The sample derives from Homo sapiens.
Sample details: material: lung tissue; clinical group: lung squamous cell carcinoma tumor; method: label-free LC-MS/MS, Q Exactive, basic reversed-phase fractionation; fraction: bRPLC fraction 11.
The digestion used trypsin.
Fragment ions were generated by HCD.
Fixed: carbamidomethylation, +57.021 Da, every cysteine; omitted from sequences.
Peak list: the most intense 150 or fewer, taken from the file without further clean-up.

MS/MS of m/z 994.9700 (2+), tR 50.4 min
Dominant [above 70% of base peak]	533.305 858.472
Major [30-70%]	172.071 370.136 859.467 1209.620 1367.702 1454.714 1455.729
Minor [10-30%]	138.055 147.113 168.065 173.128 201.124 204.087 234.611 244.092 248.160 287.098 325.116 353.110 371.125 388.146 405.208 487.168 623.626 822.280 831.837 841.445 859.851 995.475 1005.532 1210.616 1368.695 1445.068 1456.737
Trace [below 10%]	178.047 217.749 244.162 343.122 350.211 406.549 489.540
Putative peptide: (+43.01)-QDTFSGTGFFPLDRETK [0.99]
Mods: carbamylation on the N-terminus | Calculated mass: 1987.9276 Da | Precursor mass error: -1.1 ppm | Matched intensity: 67% | Bond coverage: 11 of 16 | Protein: Ubiquitin carboxyl-terminal hydrolase 15 (USP15, Q9Y4E8) | Protein's organism: Homo sapiens | Precursor neutral mass: 1987.925 Da
Fragment assignments: 147.113 y1+; 248.160 y2+; 533.305 y4+; 858.472 y7+; 1005.532 y8+; 1209.620 y10+; 1367.702 y12+; 1454.714 y13+; 172.071 b1+; 287.098 b2+; 388.146 b3+; 841.445 y7-NH3+; 370.136 b3-H2O+; 371.125 b3-NH3+; 1210.616 y10+ isotope; 1368.695 y12+ isotope; 1455.729 y13+ isotope; 1456.737 y13+ 2nd isotope